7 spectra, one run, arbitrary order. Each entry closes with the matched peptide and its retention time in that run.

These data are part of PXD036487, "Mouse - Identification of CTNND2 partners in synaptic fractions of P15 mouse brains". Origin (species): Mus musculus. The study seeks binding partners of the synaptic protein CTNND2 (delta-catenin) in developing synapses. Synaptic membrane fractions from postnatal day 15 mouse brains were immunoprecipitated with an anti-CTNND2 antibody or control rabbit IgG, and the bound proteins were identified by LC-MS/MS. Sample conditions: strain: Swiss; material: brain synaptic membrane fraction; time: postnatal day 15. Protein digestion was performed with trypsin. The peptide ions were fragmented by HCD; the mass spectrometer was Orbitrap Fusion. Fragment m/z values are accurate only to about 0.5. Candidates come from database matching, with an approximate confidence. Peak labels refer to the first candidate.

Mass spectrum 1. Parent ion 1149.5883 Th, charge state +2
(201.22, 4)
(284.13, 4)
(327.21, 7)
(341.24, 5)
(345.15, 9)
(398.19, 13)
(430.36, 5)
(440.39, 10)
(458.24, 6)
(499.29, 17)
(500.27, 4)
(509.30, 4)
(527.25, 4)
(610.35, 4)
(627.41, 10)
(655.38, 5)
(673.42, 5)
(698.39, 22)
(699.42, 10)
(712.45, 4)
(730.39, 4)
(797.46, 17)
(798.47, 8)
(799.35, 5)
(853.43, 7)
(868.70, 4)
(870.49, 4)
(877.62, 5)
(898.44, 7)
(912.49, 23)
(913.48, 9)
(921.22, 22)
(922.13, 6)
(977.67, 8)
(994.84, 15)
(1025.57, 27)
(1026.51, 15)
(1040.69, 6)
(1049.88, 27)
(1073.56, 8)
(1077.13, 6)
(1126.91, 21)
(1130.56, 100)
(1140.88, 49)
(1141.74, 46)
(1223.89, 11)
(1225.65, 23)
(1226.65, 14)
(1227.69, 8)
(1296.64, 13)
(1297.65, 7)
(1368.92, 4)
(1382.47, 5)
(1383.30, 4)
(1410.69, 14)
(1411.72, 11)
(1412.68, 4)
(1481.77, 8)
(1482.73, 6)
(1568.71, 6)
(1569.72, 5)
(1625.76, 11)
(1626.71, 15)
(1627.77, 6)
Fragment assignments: 284.13 is y2, 341.24 is y3, 398.19 is y4, 499.29 is y5, 627.41 is y6, 698.39 is y7, 797.46 is y8, 912.49 is y9, 1025.57 is y10, 1225.65 is y12, 1296.64 is y13, 1410.69 is y14, 1481.77 is y15, 1568.71 is y16, 1625.76 is y17, 877.62 is y18++, 921.22 is y19++, 977.67 is y20++, 1049.88 is y22++, 201.22 is b2, 345.15 is b4, 458.24 is b5, 673.42 is b7, 730.39 is b8, 1073.56 is b12, 610.35 is y6-NH3, 1040.69 is y22-H2O++, 327.21 is b4-H2O, 440.39 is b5-H2O, 527.25 is b6-H2O, 655.38 is b7-H2O, 712.45 is b8-H2O, 870.49 is b10-H2O, 430.36 is a5, 1140.88 is prec-H2O++, 500.27 is y5 M+1, 699.42 is y7 M+1, 798.47 is y8 M+1, 913.48 is y9 M+1, 1026.51 is y10 M+1, 1226.65 is y12 M+1, 1297.65 is y13 M+1, 1411.72 is y14 M+1, 1482.73 is y15 M+1, 1569.72 is y16 M+1
Proposed peptide: SLGSLSQGSANATVLDVAQTGGHK
Posterior probability: 99%
Recorded at 53.6 min

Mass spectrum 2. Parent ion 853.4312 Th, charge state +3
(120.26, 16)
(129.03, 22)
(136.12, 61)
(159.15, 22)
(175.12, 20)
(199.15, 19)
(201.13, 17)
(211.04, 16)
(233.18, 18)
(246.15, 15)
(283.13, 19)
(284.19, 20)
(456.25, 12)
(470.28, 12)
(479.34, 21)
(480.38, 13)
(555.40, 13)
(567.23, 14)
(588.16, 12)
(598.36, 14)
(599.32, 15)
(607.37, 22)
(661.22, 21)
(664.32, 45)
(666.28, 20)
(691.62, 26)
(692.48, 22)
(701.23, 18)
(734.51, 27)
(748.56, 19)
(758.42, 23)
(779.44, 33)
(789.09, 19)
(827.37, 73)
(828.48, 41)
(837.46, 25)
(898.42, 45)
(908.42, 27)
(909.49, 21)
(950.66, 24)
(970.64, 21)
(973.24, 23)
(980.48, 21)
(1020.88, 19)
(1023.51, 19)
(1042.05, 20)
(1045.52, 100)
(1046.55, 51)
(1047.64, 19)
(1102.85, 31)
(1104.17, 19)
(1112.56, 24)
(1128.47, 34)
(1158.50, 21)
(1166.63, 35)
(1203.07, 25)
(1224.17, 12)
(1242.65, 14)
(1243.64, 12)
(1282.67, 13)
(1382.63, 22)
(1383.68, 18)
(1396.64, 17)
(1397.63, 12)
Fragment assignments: 479.34 is y5, 607.37 is y6, 664.32 is y7, 827.37 is y8, 898.42 is y9, 1045.52 is y10, 1158.50 is y11, 1224.17 is y23++, 567.23 is b5, 284.19 is b5++, 666.28 is b6, 779.44 is b7, 908.42 is b8, 1128.47 is b10, 1242.65 is b11, 701.23 is b13++, 129.03 is y1-H2O, 1382.63 is b13-H2O, 748.56 is b14-H2O++, 136.12 is immonium Y, 828.48 is y8 M+1, 1046.55 is y10 M+1, 1243.64 is b11 M+1, 1383.68 is b13-H2O M+1
Proposed peptide: (pyro)-QIVKDVLEGYNGTIFAYGQTSSGK
Posterior probability: 99%
Recorded at 98.6 min

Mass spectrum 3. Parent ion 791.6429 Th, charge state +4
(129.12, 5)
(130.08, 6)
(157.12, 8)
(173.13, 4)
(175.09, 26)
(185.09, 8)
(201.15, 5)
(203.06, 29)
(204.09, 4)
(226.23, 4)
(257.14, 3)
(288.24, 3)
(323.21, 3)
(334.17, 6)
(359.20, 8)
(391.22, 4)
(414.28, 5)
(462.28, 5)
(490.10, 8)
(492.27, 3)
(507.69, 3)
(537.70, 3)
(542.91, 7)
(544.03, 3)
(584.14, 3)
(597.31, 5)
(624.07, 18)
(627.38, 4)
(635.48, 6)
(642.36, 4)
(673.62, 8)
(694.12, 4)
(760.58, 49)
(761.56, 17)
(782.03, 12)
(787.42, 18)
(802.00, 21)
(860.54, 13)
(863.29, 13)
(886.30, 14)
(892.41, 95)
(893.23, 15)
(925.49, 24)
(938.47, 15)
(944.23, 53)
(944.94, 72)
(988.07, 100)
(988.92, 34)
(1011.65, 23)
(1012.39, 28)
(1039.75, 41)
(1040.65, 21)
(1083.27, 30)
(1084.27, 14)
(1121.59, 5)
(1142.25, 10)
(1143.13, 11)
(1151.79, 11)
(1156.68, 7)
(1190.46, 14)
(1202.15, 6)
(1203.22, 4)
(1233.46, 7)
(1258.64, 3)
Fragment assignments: 175.09 is y1, 359.20 is y3, 624.07 is y13++, 673.62 is y14++, 760.58 is y16++, 860.54 is y18++, 1039.75 is y22++, 1083.27 is y23++, 1151.79 is y24++, 1202.15 is y25++, 802.00 is y25+++, 1258.64 is y26++, 863.29 is y27+++, 892.41 is y28+++, 925.49 is y29+++, 944.23 is y30+++, 988.07 is y31+++, 1011.65 is y32+++, 203.06 is b2, 334.17 is b3, 391.22 is b4, 490.10 is b5, 157.12 is y1-H2O, 185.09 is b2-H2O, 787.42 is prec-H2O++++
Proposed peptide: MAMGVSALTHSPSSSSISSVSSVASSVGGRPSR
Posterior probability: 99%
Recorded at 58.4 min

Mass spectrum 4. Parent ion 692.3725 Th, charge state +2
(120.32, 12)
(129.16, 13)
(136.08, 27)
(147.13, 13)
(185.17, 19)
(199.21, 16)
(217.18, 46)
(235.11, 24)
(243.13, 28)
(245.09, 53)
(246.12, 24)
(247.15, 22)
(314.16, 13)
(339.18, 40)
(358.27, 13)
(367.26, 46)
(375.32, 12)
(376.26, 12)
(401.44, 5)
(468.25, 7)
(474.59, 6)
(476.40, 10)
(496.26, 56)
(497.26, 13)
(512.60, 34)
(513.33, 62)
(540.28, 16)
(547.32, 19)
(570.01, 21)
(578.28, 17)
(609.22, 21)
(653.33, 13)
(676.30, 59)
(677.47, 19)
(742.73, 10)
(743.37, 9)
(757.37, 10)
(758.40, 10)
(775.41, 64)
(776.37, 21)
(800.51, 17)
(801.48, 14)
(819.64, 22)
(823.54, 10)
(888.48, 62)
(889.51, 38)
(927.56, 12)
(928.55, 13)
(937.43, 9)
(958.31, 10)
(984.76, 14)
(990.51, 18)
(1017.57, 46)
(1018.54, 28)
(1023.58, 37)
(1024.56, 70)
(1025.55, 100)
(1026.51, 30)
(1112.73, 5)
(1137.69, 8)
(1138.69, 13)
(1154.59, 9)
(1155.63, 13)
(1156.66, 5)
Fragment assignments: 147.13 is y1, 375.32 is y3, 476.40 is y4, 547.32 is y5, 676.30 is y6, 775.41 is y7, 888.48 is y8, 1017.57 is y9, 367.26 is b4, 496.26 is b5, 609.22 is b6, 129.16 is y1-H2O, 243.13 is y2-NH3, 358.27 is y3-NH3, 757.37 is y7-H2O, 758.40 is y7-NH3, 1112.73 is y10-H2O, 468.25 is a5, 497.26 is b5 M+1, 677.47 is y6 M+1, 776.37 is y7 M+1, 889.51 is y8 M+1, 1018.54 is y9 M+1
Proposed peptide: (pyro)-QAALELVEATDLK
Posterior probability: 99%
Recorded at 100.2 min

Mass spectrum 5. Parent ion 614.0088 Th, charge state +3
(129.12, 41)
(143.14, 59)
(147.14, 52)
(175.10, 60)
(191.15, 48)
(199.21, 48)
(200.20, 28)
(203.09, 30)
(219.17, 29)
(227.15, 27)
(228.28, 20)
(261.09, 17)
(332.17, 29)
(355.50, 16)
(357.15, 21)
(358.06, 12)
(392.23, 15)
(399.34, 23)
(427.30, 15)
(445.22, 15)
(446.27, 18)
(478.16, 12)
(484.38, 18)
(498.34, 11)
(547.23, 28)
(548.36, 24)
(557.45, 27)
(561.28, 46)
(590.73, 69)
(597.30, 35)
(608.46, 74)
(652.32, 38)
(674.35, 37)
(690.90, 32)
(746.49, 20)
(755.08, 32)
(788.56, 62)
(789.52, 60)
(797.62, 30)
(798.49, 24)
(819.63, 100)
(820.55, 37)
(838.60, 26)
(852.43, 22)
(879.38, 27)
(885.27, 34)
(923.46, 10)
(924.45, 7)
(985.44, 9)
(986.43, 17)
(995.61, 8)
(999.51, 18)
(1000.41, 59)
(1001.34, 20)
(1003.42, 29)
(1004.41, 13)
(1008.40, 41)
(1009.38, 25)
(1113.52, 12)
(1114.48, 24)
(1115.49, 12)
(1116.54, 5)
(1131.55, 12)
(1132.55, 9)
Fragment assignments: 147.14 is y1, 547.23 is y5, 797.62 is y7, 399.34 is y7++, 755.08 is y13++, 819.63 is y14++, 885.27 is y15++, 203.09 is b2, 332.17 is b3, 445.22 is b4, 690.90 is b12++, 129.12 is y1-H2O, 995.61 is y9-NH3, 427.30 is b4-H2O, 838.60 is b15-H2O++, 175.10 is a2, 590.73 is b10++ or y15+++, 608.46 is prec-H2O+++
Proposed peptide: AMEILRNNTHLSITVK
Posterior probability: 99%
Recorded at 45.2 min

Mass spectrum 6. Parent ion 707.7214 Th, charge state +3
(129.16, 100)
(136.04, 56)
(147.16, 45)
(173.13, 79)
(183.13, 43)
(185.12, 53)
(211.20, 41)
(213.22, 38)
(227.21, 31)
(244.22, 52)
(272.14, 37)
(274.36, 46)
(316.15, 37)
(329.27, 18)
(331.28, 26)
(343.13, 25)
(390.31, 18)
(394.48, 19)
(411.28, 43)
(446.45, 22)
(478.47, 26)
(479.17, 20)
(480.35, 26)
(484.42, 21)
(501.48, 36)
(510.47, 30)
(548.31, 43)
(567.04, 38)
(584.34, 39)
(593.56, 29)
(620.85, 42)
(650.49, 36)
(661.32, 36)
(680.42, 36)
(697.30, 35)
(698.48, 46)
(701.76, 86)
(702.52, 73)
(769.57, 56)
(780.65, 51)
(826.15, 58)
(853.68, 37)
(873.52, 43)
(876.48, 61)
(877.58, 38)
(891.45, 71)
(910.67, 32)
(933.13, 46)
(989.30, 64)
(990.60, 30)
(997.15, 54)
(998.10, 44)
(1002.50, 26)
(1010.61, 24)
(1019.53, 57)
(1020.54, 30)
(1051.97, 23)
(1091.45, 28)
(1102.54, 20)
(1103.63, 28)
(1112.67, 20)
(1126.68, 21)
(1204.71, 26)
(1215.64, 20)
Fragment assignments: 411.28 is y3, 548.31 is y4, 661.32 is y5, 331.28 is y5++, 891.45 is y7, 446.45 is y7++, 1019.53 is y8, 510.47 is y8++, 567.04 is y9++, 769.57 is y12++, 826.15 is y13++, 933.13 is y15++, 997.15 is y16++, 129.16 is b2++, 584.34 is b5, 876.48 is b7, 1102.54 is b9, 1002.50 is y8-NH3, 701.76 is prec-H2O+++, 136.04 is immonium Y, 877.58 is b7 M+1, 1020.54 is y8 M+1
Proposed peptide: KQDVIYELIQTELHHVR
Posterior probability: 99%
Recorded at 70.0 min

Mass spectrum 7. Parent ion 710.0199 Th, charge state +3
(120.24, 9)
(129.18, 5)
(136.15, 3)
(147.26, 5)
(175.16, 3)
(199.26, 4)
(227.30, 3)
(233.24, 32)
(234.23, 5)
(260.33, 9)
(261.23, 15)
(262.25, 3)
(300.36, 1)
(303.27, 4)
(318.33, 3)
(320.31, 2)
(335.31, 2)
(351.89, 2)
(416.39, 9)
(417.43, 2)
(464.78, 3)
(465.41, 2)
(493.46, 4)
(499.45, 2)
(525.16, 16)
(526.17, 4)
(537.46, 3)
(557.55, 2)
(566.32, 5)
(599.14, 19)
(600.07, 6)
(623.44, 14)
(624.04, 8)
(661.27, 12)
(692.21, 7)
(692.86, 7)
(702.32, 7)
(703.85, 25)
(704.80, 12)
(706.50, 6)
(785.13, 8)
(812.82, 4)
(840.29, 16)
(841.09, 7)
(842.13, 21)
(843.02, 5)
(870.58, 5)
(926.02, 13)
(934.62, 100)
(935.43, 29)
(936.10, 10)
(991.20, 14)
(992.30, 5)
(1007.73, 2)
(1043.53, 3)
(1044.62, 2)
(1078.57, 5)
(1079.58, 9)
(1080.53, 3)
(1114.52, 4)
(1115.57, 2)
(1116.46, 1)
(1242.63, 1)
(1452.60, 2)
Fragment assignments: 147.26 is y1, 303.27 is y2, 416.39 is y3, 702.32 is y6, 464.78 is y8++, 493.46 is y9++, 1114.52 is y10, 1242.63 is y11, 703.85 is y12++, 785.13 is y13++, 842.13 is y14++, 934.62 is y16++, 623.44 is y16+++, 991.20 is y17++, 661.27 is y17+++, 261.23 is b2, 318.33 is b3, 129.18 is y1-H2O, 706.50 is b6-NH3, 233.24 is a2, 120.24 is immonium F, 136.15 is immonium Y, 417.43 is y3 M+1, 1115.57 is y10 M+1
Proposed peptide: FLGQNYYKEGPEGNDIRK
Posterior probability: 99%
Recorded at 34.8 min